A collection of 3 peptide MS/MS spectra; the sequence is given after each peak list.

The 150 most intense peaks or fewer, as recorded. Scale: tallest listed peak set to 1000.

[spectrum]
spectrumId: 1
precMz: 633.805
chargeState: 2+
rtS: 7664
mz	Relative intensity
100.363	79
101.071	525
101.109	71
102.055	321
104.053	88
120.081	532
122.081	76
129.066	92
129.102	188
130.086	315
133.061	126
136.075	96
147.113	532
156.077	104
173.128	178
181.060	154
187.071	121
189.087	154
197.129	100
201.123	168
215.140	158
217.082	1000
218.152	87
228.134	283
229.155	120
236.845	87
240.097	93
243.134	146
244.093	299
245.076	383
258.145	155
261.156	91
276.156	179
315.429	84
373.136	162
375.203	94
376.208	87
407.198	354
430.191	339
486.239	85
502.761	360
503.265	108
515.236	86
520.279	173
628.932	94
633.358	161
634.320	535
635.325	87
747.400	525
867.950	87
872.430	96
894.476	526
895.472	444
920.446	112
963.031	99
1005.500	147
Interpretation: DQ(deam)QFLNLMEK, 95%
Share of listed intensity explained: 62%
Fragment ions: 101.071 imm(Q); 102.055 imm(E); 104.053 imm(M); 120.081 imm(F); 129.102 y1-H2O; 130.086 y1-NH3; 147.113 y1; 217.082 a2; 228.134 internal LN; 245.076 b2; 258.145 y2-H2O; 276.156 y2; 373.136 b3; 375.203 internal FLN; 407.198 y3; 502.761 y8-H2O^2+; 503.265 internal QFLN; 520.279 y4; 747.400 y6; 894.476 y7; 895.472 y7 isotope; 1005.500 y8-NH3

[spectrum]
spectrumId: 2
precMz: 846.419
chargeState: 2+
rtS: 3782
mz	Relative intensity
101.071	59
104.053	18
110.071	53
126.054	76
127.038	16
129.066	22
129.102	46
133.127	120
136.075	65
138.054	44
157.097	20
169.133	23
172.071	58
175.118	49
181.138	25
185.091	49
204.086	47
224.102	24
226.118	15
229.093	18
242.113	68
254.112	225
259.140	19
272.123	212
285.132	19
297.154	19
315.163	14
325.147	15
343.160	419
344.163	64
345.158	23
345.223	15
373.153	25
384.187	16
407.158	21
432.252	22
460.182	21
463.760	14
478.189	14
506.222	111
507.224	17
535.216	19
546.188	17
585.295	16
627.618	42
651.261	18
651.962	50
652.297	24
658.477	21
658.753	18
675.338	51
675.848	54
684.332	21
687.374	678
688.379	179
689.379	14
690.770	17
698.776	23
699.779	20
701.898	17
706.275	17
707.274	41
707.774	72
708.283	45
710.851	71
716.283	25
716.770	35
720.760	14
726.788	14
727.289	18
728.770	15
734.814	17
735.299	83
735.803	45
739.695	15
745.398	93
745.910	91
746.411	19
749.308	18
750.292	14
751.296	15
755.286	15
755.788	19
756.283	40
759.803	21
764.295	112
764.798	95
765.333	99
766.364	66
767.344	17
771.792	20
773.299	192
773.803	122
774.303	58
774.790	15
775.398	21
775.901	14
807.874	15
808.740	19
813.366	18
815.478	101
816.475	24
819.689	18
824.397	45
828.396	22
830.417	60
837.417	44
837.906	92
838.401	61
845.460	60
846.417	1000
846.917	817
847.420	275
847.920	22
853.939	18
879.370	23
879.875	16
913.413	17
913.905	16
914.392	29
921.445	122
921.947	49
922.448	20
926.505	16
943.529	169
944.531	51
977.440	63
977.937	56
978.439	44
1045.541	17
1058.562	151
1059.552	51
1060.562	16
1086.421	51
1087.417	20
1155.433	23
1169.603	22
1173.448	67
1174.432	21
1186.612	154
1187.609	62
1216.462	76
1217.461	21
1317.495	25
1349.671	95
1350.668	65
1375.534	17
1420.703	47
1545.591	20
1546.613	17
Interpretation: (ac)-TQAYQDQKPGTSGLR, 99%
Share of listed intensity explained: 59%
Fragment ions: 101.071 imm(Q); 136.075 imm(Y); 175.118 y1; 254.112 b2-H2O; 272.123 b2; 315.163 a3; 325.147 b3-H2O; 343.160 b3; 344.163 b3 isotope; 345.223 y3; 407.158 internal YQD; 432.252 y4; 463.760 y9-NH3^2+; 478.189 internal AYQD; 506.222 b4; 507.224 b4 isotope; 535.216 internal YQDQ; 585.295 y11-NH3^2+; 675.338 y12^2+; 687.374 y7; 688.379 y7 isotope; 689.379 y7 2nd isotope; 710.851 y13^2+; 749.308 b6; 766.364 y14-NH3^2+; 815.478 y8; 816.475 y8 isotope; 837.417 precursor-H2O^2+; 837.906 precursor-NH3^2+; 838.401 precursor-NH3^2+ isotope; 846.417 precursor^2+; 846.917 precursor^2+ isotope; 847.420 precursor^2+ 2nd isotope; 847.920 precursor^2+ 3rd isotope; 926.505 y9-NH3; 943.529 y9; 944.531 y9 isotope; 1058.562 y10; 1169.603 y11-NH3; 1186.612 y11; 1187.609 y11 isotope; 1349.671 y12; 1350.668 y12 isotope; 1420.703 y13

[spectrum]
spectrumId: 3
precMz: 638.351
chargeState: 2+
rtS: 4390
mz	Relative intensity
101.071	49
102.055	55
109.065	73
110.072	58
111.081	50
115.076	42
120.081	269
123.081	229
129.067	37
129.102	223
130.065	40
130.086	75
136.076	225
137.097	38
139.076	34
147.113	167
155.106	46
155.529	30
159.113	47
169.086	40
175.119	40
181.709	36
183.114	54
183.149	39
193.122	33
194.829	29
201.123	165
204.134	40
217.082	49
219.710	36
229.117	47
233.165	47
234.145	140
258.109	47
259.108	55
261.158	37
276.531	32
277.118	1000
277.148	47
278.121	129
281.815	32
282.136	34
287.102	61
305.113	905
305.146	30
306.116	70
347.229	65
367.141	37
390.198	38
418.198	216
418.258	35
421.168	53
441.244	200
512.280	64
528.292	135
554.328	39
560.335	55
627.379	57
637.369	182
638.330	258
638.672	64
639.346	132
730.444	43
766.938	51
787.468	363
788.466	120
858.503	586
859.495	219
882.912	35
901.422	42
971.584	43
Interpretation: (ac)-DFLAGGIAAAISK, 99%
Share of listed intensity explained: 60%
Fragment ions: 101.071 internal AG-CO; 120.081 imm(F); 129.067 internal AG; 129.102 y1-H2O; 130.086 y1-NH3; 147.113 y1; 183.114 internal IS-H2O; 201.123 internal IS; 233.165 internal FL-CO; 234.145 y2; 261.158 internal FL; 277.118 a2; 278.121 a2 isotope; 287.102 b2-H2O; 305.113 b2; 306.116 b2 isotope; 347.229 y3; 390.198 a3; 418.198 b3; 560.335 y6; 730.444 y8; 787.468 y9; 788.466 y9 isotope; 858.503 y10; 971.584 y11

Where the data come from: Species sampled: Homo sapiens. Proteins were subjected to digestion with trypsin. Fragmentation by HCD.